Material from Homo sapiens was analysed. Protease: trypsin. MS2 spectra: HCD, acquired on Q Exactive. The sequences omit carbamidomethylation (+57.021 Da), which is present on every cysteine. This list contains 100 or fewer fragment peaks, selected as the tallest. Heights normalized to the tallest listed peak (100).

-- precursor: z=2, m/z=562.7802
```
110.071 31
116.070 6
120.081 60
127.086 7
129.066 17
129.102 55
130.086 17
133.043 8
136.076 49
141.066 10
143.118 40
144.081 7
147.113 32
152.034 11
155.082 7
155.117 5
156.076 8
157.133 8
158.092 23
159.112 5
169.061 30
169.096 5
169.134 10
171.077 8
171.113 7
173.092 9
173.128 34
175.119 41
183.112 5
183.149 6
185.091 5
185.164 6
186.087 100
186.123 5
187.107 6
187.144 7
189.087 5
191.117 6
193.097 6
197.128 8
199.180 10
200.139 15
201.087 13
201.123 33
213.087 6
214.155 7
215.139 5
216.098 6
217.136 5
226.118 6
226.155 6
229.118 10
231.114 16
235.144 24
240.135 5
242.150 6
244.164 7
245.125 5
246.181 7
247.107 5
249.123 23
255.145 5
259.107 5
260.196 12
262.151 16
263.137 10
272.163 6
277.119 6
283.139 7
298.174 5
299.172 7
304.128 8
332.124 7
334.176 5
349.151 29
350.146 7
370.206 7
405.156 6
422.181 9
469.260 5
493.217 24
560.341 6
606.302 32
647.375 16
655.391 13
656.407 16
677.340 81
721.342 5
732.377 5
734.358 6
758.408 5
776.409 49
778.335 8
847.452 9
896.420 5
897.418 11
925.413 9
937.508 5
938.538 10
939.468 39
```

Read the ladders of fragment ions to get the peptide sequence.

The precursor ion (m/z 562.7802, charge 2+) has a neutral mass of 1123.546 Da.

From the C-terminus, the y series, with water plus one proton (19.018) as its origin:
y1 175.119: +156.101 = R
y2 262.151: +87.032 = S
y3 422.181: +160.030 = C(+57.02)
y4 493.217: +71.036 = A
y5 606.302: +113.085 = L/I
y6 677.340: +71.038 = A
y7 776.409: +99.069 = V
y8 939.468: +163.059 = Y
MH+ exceeds the last y ion by 185.09, corresponding to a mass that would fit A + N, or G + Q

From a start of one proton (1.007), the b ions read from the N-terminal end:
b2 186.087: +185.080 = a mass that would fit A + N, or G + Q
b3 349.151: +163.064 = Y

Putting the steps together: [185.080 Da]YVALACSR. This is not a full sequence. L is written for L/I.

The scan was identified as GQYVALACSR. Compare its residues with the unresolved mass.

The gap of 185.080 is GQ, calculated 185.080.
The whole peptide comes to 1123.544 Da, against 1123.546 measured.

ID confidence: 0.99
What each peak is:
mz,ion
133.043,imm C(cam)
136.076,imm Y
158.092,a2+
169.061,b2-NH3+
175.119,y1+
186.087,b2+
245.125,y2-NH3+
262.151,y2+
332.124,b3-NH3+
334.176,internal YVA
349.151,b3+
405.156,y3-NH3+
422.181,y3+
493.217,y4+
606.302,y5+
677.340,y6+
776.409,y7+
939.468,y8+